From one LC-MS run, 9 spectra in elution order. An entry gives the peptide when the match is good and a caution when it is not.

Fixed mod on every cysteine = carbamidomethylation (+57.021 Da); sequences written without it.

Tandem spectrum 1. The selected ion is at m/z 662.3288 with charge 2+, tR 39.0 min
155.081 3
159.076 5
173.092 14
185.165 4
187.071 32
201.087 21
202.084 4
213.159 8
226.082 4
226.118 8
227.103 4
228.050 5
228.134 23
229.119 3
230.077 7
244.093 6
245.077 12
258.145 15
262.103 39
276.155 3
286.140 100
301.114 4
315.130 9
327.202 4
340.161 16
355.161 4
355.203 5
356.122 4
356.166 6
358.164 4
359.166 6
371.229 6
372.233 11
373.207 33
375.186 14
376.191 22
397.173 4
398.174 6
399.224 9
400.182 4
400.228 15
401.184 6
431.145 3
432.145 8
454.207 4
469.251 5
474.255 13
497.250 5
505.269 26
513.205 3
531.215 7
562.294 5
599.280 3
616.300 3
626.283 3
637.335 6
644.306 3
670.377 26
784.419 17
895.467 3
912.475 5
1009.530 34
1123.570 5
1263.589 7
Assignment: AENPQNPVTPEK (confident, 99%)
Annotation:
276.155,y2+
373.207,y3+
474.255,y4+
670.377,y6+
784.419,y7+
912.475,y8+
1009.530,y9+
505.269,y9++
1123.570,y10+
562.294,y10++
201.087,b2+
315.130,b3+
258.145,y2-H2O+
173.092,a2+
340.161,NPQ internal
454.207,NPQN internal

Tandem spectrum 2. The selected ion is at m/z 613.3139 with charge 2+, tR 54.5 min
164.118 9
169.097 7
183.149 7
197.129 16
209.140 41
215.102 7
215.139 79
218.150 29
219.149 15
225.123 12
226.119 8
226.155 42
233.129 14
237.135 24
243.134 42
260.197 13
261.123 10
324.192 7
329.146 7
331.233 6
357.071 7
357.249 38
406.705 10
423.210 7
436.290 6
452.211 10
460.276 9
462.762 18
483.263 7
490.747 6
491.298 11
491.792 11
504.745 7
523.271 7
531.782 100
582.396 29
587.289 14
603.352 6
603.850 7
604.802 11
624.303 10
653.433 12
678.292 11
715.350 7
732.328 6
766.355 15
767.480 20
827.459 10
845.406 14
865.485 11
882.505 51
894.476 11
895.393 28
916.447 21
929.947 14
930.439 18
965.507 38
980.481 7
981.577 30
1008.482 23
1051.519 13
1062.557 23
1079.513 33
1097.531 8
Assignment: YPAYRDELAK (confident, 99%)
Annotation:
218.150,y2+
331.233,y3+
460.276,y4+
894.476,y7+
965.507,y8+
1062.557,y9+
531.782,y9++
261.123,b2+
766.355,b6+
895.393,b7+
1008.482,b8+
504.745,b8++
1079.513,b9+
523.271,y9-NH3++
233.129,a2+
980.481,a8+
1051.519,a9+
604.802,precursor-NH3++
732.328,PAYRDE internal

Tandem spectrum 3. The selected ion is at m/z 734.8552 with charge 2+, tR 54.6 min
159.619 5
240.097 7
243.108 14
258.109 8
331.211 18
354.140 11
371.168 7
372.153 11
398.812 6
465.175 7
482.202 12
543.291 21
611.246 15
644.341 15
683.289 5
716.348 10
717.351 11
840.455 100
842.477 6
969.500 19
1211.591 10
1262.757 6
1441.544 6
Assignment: EQNQEPVTPDVGR (confident, 99%)
Annotation:
331.211,y3+
543.291,y5+
644.341,y6+
840.455,y8+
969.500,y9+
1211.591,y11+
258.109,b2+
372.153,b3+
240.097,b2-H2O+
354.140,b3-H2O+
482.202,b4-H2O+
611.246,b5-H2O+
243.108,QN internal
371.168,QNQ internal

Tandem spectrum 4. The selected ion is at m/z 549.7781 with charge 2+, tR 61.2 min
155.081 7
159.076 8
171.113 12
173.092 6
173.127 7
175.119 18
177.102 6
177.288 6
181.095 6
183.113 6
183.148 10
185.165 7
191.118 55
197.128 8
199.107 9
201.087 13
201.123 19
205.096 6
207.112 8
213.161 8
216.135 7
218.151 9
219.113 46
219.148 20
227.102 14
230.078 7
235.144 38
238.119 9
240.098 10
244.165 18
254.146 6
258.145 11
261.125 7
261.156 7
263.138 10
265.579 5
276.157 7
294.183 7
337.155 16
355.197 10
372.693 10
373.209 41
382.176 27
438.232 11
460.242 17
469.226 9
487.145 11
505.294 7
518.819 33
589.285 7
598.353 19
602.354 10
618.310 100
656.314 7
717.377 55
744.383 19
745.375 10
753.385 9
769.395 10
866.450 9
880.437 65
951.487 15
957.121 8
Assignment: FAYVGTSPEK (confident, 99%)
Annotation:
276.157,y2+
373.209,y3+
460.242,y4+
618.310,y6+
717.377,y7+
880.437,y8+
951.487,y9+
219.113,b2+
382.176,b3+
258.145,y2-H2O+
355.197,y3-H2O+
191.118,a2+
159.076,GT internal
199.107,PE-CO internal
227.102,PE internal
235.144,YV-CO internal
263.138,YV internal

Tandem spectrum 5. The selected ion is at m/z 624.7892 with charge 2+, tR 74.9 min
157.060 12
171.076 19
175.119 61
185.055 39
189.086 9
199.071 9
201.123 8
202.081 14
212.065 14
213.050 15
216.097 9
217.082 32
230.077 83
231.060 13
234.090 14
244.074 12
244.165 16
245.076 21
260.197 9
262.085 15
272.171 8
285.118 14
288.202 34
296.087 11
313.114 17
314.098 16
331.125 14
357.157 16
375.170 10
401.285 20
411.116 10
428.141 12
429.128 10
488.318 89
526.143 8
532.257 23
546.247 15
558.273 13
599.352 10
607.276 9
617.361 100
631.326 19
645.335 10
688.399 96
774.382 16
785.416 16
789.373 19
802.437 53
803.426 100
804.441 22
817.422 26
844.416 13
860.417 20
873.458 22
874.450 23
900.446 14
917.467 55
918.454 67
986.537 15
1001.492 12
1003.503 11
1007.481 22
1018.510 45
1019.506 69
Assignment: DNTDN[+0.9840]AESIIR (confident, 98%)
Annotation:
175.119,y1+
288.202,y2+
401.285,y3+
488.318,y4+
617.361,y5+
688.399,y6+
803.426,y7+
918.454,y8+
1019.506,y9+
230.077,b2+
331.125,b3+
599.352,y5-H2O+
785.416,y7-H2O+
900.446,y8-H2O+
1001.492,y9-H2O+
558.273,y10-H2O++
212.065,b2-H2O+
213.050,b2-NH3+
313.114,b3-H2O+
314.098,b3-NH3+
428.141,b4-H2O+
429.128,b4-NH3+
202.081,a2+
189.086,TD-CO internal
199.071,TD-H2O internal
201.123,SI internal
216.097,NT internal
217.082,TD internal
231.060,DN[+0.9840] internal

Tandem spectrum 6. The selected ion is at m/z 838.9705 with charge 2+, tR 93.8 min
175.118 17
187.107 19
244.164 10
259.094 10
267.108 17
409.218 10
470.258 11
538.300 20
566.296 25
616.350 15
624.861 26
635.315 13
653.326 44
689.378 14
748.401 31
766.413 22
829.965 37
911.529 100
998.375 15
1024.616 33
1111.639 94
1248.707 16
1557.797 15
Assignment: SVIEHSIAPPSVIATR (probable, 85%)
Annotation:
175.118,y1+
911.529,y9+
1024.616,y10+
1111.639,y11+
1248.707,y12+
624.861,y12++
689.378,y13++
187.107,b2+
566.296,b5+
653.326,b6+
766.413,b7+
616.350,y12-NH3++
635.315,b6-H2O+
748.401,b7-H2O+
538.300,a5+
829.965,precursor-H2O++
267.108,EH internal
409.218,HSIA internal

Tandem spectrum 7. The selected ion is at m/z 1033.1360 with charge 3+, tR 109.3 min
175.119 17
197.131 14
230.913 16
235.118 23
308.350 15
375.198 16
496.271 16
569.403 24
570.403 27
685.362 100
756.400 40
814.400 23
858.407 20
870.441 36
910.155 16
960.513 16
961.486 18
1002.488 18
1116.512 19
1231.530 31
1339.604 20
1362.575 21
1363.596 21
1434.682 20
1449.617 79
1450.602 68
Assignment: NPHPHYIVGGVNCSISMDDMNAPVNAER with an M+3 precursor (possible, 55%); or N[+0.9840]PHPHYIVGGVNCSISMDDMNAPVNAER with an M+2 precursor (unlikely, 15%); or NPHPHYIVGGVN[+0.9840]CSISMDDMNAPVNAER with an M+2 precursor (unlikely, 15%)
Annotation under the best match:
175.119,y1+
375.198,y3+
685.362,y6+
756.400,y7+
870.441,y8+
1116.512,y10+
1231.530,y11+
1362.575,y12+
1449.617,y13+
814.400,b15-H2O++
858.407,b16-NH3++
235.118,PH internal

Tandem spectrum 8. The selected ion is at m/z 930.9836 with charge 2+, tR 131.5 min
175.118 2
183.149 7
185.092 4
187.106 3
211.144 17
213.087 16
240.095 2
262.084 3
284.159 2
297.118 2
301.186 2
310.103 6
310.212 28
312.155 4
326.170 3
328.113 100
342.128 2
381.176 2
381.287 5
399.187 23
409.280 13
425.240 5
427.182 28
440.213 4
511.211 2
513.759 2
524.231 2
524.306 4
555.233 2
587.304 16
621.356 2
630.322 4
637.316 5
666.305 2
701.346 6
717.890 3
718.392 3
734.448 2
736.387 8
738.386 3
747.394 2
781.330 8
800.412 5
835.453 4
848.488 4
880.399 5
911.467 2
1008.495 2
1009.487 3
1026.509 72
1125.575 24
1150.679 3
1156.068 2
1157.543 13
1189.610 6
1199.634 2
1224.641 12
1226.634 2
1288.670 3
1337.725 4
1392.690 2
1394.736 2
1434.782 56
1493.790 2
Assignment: DPDVPLVVPEVNPEDVK (confident, 99%)
Annotation:
587.304,y5+
701.346,y6+
800.412,y7+
1026.509,y9+
513.759,y9++
1125.575,y10+
1224.641,y11+
1337.725,y12+
1434.782,y13+
717.890,y13++
213.087,b2+
328.113,b3+
427.182,b4+
524.231,b5+
637.316,b6+
736.387,b7+
835.453,b8+
1008.495,y9-H2O+
1009.487,y9-NH3+
310.103,b3-H2O+
185.092,a2+
399.187,a4+
183.149,PL-CO internal
211.144,PL internal
310.212,VPL internal
312.155,PDV internal
326.170,VPE internal
342.128,PED internal
409.280,VPLV internal
425.240,DVPL internal
440.213,PEVN internal
621.356,PDVPLV internal
666.305,PEVNPE internal
718.392,y13++ 13C

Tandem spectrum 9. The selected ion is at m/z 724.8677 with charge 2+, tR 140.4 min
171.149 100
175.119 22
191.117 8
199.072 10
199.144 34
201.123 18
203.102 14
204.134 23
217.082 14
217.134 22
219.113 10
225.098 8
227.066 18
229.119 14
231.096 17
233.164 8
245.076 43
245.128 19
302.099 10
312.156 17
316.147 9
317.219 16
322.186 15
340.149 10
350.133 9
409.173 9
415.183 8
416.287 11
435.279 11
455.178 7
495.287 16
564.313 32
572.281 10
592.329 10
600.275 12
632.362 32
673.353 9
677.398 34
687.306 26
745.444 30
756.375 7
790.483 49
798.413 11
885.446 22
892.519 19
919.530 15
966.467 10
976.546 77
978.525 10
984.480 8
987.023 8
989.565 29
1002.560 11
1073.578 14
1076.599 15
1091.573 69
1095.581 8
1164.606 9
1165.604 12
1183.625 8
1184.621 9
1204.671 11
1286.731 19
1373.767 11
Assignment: EDIN[+0.9840]GELIEFIR (confident, 99%)
Annotation:
175.119,y1+
564.313,y4+
677.398,y5+
790.483,y6+
919.530,y7+
976.546,y8+
1091.573,y9+
245.076,b2+
227.066,b2-H2O+
340.149,b3-H2O+
455.178,b4-H2O+
217.082,a2+
302.099,N[+0.9840]GE internal
415.183,IN[+0.9840]GE internal

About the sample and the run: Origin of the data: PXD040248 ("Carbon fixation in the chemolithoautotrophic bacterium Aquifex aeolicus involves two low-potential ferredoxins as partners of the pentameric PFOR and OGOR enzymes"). Sample species: Aquifex aeolicus. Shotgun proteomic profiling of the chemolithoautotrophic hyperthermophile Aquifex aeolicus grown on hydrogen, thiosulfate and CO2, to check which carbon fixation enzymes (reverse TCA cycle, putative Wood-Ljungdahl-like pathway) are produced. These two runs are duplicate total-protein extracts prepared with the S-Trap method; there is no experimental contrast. Sample details: strain: VF5; material: cells; medium: SME mineral medium with thiosulfate under H2/CO2; time: late exponential phase; extract: total protein extract (5% SDS), S-Trap digestion. Cleaved with trypsin. The instrument was Q Exactive, and the fragmentation method was HCD.